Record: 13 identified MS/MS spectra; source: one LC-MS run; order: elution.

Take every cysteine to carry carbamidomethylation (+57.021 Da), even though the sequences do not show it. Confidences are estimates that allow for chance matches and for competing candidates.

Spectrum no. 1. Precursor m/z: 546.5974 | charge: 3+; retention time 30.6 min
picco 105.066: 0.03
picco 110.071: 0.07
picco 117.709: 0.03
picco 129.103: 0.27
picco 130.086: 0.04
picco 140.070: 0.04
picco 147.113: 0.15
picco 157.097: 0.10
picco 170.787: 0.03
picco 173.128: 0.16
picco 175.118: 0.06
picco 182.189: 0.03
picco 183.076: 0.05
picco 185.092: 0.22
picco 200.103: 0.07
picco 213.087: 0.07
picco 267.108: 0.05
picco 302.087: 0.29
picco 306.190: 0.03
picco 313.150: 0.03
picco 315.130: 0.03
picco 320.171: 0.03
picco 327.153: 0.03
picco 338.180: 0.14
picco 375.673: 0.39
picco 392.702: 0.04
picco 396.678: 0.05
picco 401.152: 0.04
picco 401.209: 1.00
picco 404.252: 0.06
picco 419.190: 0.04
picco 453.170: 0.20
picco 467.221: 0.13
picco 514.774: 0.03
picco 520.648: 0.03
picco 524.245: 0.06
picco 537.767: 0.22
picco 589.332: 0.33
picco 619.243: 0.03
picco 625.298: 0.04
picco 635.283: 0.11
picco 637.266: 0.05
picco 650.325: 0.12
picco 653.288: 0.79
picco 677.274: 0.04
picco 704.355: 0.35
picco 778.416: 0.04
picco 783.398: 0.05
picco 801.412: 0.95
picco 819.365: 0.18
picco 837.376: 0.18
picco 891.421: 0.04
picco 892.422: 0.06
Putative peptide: TVHEGEPSPDGQGSLK
Certainty: 0.99
Runners-up: nothing close
Modifications: none
Protein match: Proline--tRNA ligase (proS, A0A3Q8C9P8)
Organism: Liquorilactobacillus hordei
Order not fixed by the main ion series: T1-H3, G11-Q12, G13-L15
Assigned peaks: y8²⁺ (401.21), y8 (801.41), b6 (653.29), b7²⁺ (375.67), y7 (704.36), y6 (589.33), y1-H2O (129.10), internal-PS (185.09), internal-HEGE (453.17), b8-H2O (819.37), b8 (837.38), a2 (173.13), y1 (147.11), b3 (338.18), b4 (467.22), b6-H2O (635.28), internal-PS-CO (157.10), imm H (110.07), internal-PD (213.09), y4 (404.25), b5 (524.25), internal-HE (267.11), y8-H2O (783.40), b13-H2O²⁺ (637.27), y8-NH3²⁺ (392.70), a6 (625.30), b8²⁺ (419.19), y1-NH3 (130.09), b3-H2O (320.17), b6²⁺ (327.15)

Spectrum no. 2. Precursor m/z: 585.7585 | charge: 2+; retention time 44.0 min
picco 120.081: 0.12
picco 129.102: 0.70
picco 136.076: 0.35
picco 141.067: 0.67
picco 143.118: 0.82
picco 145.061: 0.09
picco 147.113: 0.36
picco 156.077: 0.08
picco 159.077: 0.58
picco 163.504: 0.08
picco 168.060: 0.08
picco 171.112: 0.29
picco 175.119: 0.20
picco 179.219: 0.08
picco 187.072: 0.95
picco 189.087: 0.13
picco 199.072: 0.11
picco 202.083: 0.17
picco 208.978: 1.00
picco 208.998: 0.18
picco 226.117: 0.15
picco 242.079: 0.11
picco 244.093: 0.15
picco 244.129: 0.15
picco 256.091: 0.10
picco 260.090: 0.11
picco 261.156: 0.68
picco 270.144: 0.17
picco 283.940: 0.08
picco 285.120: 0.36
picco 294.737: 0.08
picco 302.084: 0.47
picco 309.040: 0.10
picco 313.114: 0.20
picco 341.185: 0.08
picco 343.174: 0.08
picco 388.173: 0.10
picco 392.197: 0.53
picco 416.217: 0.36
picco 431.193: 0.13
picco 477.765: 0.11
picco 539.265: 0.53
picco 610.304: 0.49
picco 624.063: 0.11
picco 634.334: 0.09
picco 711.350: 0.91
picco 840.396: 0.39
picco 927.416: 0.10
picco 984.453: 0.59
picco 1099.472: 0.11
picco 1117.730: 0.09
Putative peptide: ADGSETAFMNK
Certainty: 0.99
Runners-up: nothing close
Modifications: none
Protein match: ATP-dependent helicase/deoxyribonuclease subunit B (rexB, A0A3Q8CJI2)
Organism: Liquorilactobacillus hordei
Order not fixed by the main ion series: none
Assigned peaks: b2 (187.07), y6 (711.35), y1-H2O (129.10), y2 (261.16), y9 (984.45), a2 (159.08), y3 (392.20), y4 (539.27), y5 (610.30), y7 (840.40), y1 (147.11), b4-H2O (313.11), y2-NH3 (244.13), b3 (244.09), imm F (120.08), y10 (1099.47), internal-DGS-H2O (242.08), internal-DGS (260.09), internal-GS (145.06)

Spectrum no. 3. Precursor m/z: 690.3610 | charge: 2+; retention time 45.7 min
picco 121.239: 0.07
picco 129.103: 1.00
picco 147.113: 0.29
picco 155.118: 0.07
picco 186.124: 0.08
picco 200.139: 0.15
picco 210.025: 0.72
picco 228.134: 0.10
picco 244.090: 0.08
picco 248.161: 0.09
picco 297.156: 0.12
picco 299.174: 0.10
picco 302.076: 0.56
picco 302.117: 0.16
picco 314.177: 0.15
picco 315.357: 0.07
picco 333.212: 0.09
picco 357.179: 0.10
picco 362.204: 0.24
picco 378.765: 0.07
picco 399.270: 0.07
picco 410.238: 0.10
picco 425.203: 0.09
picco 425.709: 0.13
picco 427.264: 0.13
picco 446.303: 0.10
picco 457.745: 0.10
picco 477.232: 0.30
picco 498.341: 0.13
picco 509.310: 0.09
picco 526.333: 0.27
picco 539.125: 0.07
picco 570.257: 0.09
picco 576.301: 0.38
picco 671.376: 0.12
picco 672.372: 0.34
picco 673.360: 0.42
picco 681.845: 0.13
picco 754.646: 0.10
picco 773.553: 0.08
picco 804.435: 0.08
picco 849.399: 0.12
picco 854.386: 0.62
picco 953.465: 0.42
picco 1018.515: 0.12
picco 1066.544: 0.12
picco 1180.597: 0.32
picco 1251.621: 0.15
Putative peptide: KANLVYDVDNTK
Certainty: 0.99
Runners-up: nothing close
Modifications: none
Protein match: ABC transporter substrate-binding protein (BSQ49_11385, A0A3S6QRP2)
Organism: Liquorilactobacillus hordei
Order not fixed by the main ion series: Y6-D7
Assigned peaks: y1-H2O (129.10), y7 (854.39), y8 (953.47), y5 (576.30), b6-NH3 (672.37), y10 (1180.60), y4 (477.23), y1 (147.11), b5 (526.33), y3 (362.20), b3 (314.18), y11 (1251.62), b2 (200.14), b4 (427.26), precursor-NH3²⁺ (681.85), a5 (498.34), b3-NH3 (297.16), b6-H2O (671.38), y9 (1066.54), b9 (1018.52), b4-NH3 (410.24), internal-ANL (299.17), internal-NL (228.13), y2 (248.16), b5-NH3 (509.31), b7 (804.44), a4 (399.27)

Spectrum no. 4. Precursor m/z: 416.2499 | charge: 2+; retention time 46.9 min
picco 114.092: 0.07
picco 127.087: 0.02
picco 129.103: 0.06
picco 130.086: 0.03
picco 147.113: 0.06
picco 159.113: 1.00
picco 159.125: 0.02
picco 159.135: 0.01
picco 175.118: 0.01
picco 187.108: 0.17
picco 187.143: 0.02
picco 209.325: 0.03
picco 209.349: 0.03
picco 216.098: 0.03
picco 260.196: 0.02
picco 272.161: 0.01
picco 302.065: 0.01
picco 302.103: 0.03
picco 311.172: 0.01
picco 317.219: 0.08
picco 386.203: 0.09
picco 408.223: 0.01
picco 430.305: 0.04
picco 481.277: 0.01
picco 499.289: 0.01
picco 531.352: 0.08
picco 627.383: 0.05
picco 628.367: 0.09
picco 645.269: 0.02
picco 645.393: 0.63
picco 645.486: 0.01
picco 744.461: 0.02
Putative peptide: SVNTLGIK
Certainty: 0.99
Runners-up: nothing close
Modifications: none
Protein match: Peptide ABC transporter substrate-binding protein (BSQ49_11180, A0A3S6QWT5)
Organism: Liquorilactobacillus hordei
Order not fixed by the main ion series: none
Assigned peaks: a2 (159.11), y6 (645.39), b2 (187.11), internal-NTLG (386.20), y6-NH3 (628.37), y5 (531.35), y3 (317.22), y1 (147.11), y1-H2O (129.10), y6-H2O (627.38), y4 (430.31), internal-NT (216.10), y1-NH3 (130.09), y2 (260.20), y7 (744.46), internal-TLG (272.16)

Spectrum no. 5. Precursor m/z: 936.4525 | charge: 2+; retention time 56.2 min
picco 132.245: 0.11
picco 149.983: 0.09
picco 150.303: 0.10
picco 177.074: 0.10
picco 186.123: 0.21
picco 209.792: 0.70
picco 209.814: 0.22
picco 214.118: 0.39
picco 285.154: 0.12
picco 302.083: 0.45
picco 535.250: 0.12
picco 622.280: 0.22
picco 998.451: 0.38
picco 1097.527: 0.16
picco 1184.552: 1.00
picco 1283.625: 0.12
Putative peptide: ITEGSTVSVNYVSGSSER
Certainty: 0.90
Runners-up: nothing close
Modifications: none
Order not fixed by the main ion series: I1-T6, N10-V12, G14-R18
Assigned peaks: y11 (1184.55), internal-VN (214.12), y9 (998.45), y6 (622.28), internal-VN-CO (186.12), y10 (1097.53), y5 (535.25), y12 (1283.63)

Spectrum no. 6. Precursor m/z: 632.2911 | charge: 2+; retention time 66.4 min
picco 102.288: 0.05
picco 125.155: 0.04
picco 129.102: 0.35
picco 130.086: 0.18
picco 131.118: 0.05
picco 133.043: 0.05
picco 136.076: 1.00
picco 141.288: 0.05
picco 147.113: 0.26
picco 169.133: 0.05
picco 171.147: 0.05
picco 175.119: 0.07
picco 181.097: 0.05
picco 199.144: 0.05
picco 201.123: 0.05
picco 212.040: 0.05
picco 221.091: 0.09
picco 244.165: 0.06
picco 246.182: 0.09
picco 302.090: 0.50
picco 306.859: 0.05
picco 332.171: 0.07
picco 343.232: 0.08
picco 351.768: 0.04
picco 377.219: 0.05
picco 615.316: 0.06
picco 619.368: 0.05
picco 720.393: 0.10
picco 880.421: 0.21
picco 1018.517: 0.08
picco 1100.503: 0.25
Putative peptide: YGYCTEIMVK
Certainty: 0.99
Runners-up: nothing close
Modifications: only the fixed ones
Protein match: DhaL domain-containing protein (BSQ49_07610, A0A3S6QSD2)
Organism: Liquorilactobacillus hordei
Order not fixed by the main ion series: T5-I7
Assigned peaks: imm Y (136.08), y1-H2O (129.10), y1 (147.11), y9 (1100.50), y7 (880.42), y1-NH3 (130.09), y6 (720.39), y2 (246.18), b2 (221.09), y3 (377.22), imm C(cam) (133.04)

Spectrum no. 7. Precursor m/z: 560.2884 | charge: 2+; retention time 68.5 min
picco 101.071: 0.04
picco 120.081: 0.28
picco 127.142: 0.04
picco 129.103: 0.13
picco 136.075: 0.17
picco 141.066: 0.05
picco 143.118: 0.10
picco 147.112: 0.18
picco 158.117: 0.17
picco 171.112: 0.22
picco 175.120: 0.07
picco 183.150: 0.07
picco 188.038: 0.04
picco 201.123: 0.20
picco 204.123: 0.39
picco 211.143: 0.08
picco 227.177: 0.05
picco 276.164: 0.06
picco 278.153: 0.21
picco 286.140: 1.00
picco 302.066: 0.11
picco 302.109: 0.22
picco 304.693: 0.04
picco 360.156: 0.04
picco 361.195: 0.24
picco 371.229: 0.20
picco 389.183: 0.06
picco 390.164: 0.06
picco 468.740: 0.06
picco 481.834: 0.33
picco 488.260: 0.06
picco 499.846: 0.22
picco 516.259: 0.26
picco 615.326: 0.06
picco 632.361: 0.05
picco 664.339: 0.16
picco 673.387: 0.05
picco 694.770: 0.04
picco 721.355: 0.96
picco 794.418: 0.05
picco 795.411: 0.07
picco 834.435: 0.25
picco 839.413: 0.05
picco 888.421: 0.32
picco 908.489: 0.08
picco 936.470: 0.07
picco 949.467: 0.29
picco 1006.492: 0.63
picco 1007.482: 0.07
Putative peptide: IGDLGGSLEMK
Certainty: 0.99
Runners-up: nothing close
Modifications: none
Order not fixed by the main ion series: G6-E9
Assigned peaks: b3 (286.14), y7 (721.36), y10 (1006.49), y9 (949.47), y8 (834.44), b2 (171.11), y2 (278.15), internal-SL (201.12), y1 (147.11), y6 (664.34), y1-H2O (129.10), a2 (143.12), y3-H2O (389.18), y3-NH3 (390.16)

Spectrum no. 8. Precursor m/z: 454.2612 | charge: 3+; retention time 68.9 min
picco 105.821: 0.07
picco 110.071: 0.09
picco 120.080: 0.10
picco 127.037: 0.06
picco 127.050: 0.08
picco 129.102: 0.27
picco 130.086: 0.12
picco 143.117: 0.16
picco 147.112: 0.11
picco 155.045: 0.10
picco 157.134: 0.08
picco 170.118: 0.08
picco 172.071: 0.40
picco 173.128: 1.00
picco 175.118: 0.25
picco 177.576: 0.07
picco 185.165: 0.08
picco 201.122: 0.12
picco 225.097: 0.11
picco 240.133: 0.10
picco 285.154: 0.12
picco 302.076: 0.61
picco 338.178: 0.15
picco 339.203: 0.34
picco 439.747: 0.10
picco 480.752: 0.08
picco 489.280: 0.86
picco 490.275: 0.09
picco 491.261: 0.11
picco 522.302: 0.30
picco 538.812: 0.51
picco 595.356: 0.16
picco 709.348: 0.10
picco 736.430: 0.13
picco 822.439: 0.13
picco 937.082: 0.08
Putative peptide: GNLVVGRFETIR
Certainty: 0.90
Runners-up: nothing close
Modifications: none
Protein match: Peptidase M24 family protein (BSQ49_08325, A0A3Q8CCN5)
Organism: Liquorilactobacillus hordei
Order not fixed by the main ion series: G1-N2, G6-I11
Assigned peaks: y8²⁺ (489.28), y9²⁺ (538.81), b2 (172.07), b6-H2O (522.30), y1 (175.12), y10²⁺ (595.36), b3 (285.15), b2-NH3 (155.05), imm F (120.08), y7²⁺ (439.75)

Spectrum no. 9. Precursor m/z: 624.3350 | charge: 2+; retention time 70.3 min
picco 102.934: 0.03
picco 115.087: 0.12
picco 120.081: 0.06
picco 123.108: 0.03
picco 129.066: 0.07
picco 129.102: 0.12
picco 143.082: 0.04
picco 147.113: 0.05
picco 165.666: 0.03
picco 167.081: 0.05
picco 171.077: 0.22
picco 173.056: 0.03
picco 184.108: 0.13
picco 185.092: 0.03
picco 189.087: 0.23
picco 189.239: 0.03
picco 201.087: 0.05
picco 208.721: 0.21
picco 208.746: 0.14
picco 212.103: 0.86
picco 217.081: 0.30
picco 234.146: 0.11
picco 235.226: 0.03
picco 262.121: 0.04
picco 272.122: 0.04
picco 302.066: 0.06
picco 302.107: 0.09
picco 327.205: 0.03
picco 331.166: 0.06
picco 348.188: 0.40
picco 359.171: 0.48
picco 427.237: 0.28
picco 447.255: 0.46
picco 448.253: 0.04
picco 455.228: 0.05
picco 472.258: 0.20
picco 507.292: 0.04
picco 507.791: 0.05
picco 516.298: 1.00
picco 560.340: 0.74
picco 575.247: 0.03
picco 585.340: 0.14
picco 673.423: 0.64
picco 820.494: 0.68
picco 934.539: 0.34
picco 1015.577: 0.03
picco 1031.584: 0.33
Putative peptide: TDPNFIIVNSK
Certainty: 0.99
Runners-up: nothing close
Modifications: none
Protein match: ABC transporter ATP-binding protein (BSQ49_00855, A0A3S6QRM8)
Organism: Liquorilactobacillus hordei
Order not fixed by the main ion series: T1-D2
Assigned peaks: y9²⁺ (516.30), internal-PN (212.10), y5 (560.34), y7 (820.49), y6 (673.42), internal-PNF (359.17), y4 (447.26), y3 (348.19), y8 (934.54), y9 (1031.58), b2 (217.08), a2 (189.09), internal-PNFI (472.26), internal-PNFII (585.34), internal-PN-CO (184.11), y1-H2O (129.10), y2 (234.15), imm F (120.08), y3-NH3 (331.17), y1 (147.11), y9-NH3²⁺ (507.79), y9-H2O²⁺ (507.29), internal-NF (262.12), b5 (575.25), internal-IVN (327.21)

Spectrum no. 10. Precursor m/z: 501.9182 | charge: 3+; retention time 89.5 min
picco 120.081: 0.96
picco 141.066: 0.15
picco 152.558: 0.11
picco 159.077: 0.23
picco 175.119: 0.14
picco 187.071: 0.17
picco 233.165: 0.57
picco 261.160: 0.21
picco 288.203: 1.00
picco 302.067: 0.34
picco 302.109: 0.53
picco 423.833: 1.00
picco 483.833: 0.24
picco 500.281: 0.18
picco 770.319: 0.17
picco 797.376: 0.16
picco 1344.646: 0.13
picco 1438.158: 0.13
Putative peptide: GEFLIFCHPDIR
Certainty: 0.90
Runners-up: nothing close
Modifications: only the fixed ones
Protein match: Streptomycin biosynthesis protein StrF domain-containing protein (BSQ49_03985, A0A3S6QN82)
Organism: Liquorilactobacillus hordei
Order not fixed by the main ion series: G1-E2, F3-F6, C7-H8, P9-D10
Assigned peaks: y2 (288.20), imm F (120.08), internal-FL-CO (233.17), a2 (159.08), internal-FL (261.16), y4 (500.28), b2 (187.07), y6 (797.38), y1 (175.12)

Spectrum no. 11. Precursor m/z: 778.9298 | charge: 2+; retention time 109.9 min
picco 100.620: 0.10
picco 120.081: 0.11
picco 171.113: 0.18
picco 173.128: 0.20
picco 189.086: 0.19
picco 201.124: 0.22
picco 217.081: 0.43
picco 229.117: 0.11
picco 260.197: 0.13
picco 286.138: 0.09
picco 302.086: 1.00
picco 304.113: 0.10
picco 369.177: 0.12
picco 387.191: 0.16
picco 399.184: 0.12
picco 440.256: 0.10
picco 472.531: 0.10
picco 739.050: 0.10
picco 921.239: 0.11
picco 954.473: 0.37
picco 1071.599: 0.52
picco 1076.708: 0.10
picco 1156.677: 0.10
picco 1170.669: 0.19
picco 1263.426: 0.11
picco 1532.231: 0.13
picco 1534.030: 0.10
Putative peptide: GLDTVEQNLDVLLK
Certainty: 0.90
Runners-up: nothing close
Modifications: none
Protein match: Flagellar hook-basal body protein (BSQ49_10925, A0A3Q8CKX2)
Organism: Liquorilactobacillus hordei
Order not fixed by the main ion series: G1-L2, E6-L12, L13-K14
Assigned peaks: y9 (1071.60), y10 (1170.67), b2 (171.11), b4 (387.19), y2 (260.20), b4-H2O (369.18), b3 (286.14)

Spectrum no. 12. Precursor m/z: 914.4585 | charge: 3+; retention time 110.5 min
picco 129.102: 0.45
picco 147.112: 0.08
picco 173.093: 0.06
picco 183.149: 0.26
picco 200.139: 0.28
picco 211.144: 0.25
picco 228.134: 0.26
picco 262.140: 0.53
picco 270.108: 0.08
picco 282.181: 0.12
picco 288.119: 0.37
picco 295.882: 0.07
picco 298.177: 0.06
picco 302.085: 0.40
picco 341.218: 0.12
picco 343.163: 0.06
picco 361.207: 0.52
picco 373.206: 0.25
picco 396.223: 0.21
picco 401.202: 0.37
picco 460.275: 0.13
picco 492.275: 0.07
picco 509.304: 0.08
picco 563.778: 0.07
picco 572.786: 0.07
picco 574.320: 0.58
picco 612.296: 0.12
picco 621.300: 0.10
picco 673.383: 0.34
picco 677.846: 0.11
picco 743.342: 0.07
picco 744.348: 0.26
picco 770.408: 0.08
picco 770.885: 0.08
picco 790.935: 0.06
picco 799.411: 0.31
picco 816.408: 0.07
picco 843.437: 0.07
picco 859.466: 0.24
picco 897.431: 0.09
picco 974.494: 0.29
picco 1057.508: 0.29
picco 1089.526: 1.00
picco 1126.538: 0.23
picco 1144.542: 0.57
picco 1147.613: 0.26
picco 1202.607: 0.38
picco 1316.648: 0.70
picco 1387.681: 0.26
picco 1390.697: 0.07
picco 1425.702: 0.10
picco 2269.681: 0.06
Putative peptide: ATDIKPSGTGESPLANLDDWVNVVDK
Certainty: 0.99
Runners-up: nothing close
Modifications: none
Protein match: Leucine--tRNA ligase (leuS, A0A3Q8C9T9)
Organism: Liquorilactobacillus hordei
Order not fixed by the main ion series: A1-T2, K5-G8, T9-E11
Assigned peaks: y9 (1089.53), y11 (1316.65), y5 (574.32), b12 (1144.54), y2 (262.14), y3 (361.21), y1-H2O (129.10), y10 (1202.61), b3 (288.12), b4 (401.20), y6 (673.38), y14²⁺ (799.41), b11 (1057.51), y8 (974.49), internal-NL-CO (200.14), y12 (1387.68), internal-PL-CO (183.15), internal-NL (228.13), a4 (373.21), internal-PL (211.14), y7 (859.47), b12-H2O (1126.54), internal-PLAN (396.22), y4 (460.28), internal-PLA (282.18), b13-H2O²⁺ (612.30), b14²⁺ (677.85), b15 (1425.70), b13²⁺ (621.30), b3-H2O (270.11), y1 (147.11), b8 (770.41), b12²⁺ (572.79), b12-H2O²⁺ (563.78), internal-SPL (298.18), internal-NLD (343.16), b2 (173.09)

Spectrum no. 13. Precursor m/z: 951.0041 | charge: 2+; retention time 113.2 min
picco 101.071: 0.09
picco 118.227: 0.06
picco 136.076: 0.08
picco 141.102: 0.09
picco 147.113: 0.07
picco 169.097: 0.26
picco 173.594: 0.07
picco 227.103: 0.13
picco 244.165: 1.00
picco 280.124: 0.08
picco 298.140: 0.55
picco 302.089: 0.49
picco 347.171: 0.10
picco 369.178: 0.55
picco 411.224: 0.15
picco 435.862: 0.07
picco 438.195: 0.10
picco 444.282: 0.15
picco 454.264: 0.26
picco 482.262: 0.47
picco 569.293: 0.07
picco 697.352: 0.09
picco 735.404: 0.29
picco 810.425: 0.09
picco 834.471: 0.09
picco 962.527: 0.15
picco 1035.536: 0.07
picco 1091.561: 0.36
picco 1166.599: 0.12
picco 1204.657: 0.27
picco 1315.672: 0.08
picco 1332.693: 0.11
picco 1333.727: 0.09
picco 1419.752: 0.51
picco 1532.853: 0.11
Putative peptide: APEALSQLEQVYQSLPK
Certainty: 0.99
Runners-up: nothing close
Modifications: none
Protein match: Esterase (BSQ49_06595, A0A3S6QQC8)
Organism: Liquorilactobacillus hordei
Order not fixed by the main ion series: A1-P2, Y12-Q13, S14-L15
Assigned peaks: y2 (244.17), b3 (298.14), b4 (369.18), y12 (1419.75), b5 (482.26), y9 (1091.56), y6 (735.40), y10 (1204.66), a5 (454.26), b2 (169.10), internal-PEAL (411.22), y8 (962.53), y4 (444.28), internal-PE (227.10), b11 (1166.60), b7 (697.35), y7 (834.47), a2 (141.10), imm Q (101.07), b8 (810.43), imm Y (136.08), b6 (569.29), y1 (147.11)

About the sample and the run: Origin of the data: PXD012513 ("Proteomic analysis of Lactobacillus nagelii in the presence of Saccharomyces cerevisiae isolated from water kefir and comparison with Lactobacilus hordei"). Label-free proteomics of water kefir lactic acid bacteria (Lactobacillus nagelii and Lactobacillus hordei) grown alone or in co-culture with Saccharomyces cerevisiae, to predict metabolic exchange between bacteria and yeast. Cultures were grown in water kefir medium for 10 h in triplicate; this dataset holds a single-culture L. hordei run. The sample: organism: Liquorilactobacillus hordei; strain: TMW 1.1822; material: whole culture cells; treatment: none (single culture); time: 10 hour; medium: water kefir medium. Digestion of the proteins employed trypsin. MS2 spectra: HCD, acquired on Q Exactive HF.